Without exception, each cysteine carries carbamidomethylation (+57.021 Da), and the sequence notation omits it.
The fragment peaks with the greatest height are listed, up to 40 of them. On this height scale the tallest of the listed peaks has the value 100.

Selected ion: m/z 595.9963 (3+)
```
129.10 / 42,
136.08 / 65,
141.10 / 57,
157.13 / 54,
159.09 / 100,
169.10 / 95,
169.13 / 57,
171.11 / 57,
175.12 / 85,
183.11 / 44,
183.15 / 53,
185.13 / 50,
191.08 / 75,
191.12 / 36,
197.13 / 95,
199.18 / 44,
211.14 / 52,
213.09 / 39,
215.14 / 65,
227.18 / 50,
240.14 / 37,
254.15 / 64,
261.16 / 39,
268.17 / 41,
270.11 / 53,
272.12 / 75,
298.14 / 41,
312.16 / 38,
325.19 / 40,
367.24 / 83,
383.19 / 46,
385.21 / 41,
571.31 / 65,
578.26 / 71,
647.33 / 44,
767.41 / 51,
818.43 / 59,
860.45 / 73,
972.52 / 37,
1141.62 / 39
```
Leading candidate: DGVLLFPAINVNDAVTK
How sure: highly likely
Mods: none
Theoretical neutral mass: 1784.9672 Da
Precursor mass error: -0.1 ppm
Intensity explained: 17%
Bonds covered: 5 of 16
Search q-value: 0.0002
Protein match: Adenosylhomocysteinase (ahcY, A0ABY3Z5Q4)
Protein positions: 222-238
Protein's organism: Streptomyces rimosus
Labelled peaks: {"y1-H2O": 129.10, "b3": 272.12, "b4": 385.21, "y11^2": 571.31, "y6": 647.33, "y8": 860.45, "y11": 1141.62}

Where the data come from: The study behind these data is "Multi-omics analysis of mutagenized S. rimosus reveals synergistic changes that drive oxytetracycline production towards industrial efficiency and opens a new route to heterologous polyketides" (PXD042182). The sample analysed here came from Streptomyces rimosus subsp. rimosus. Experimental condition: material: cells. Digested with trypsin. Data were collected on Q Exactive HF. Fragments with a clear isotope pattern were recalculated as singly charged ions.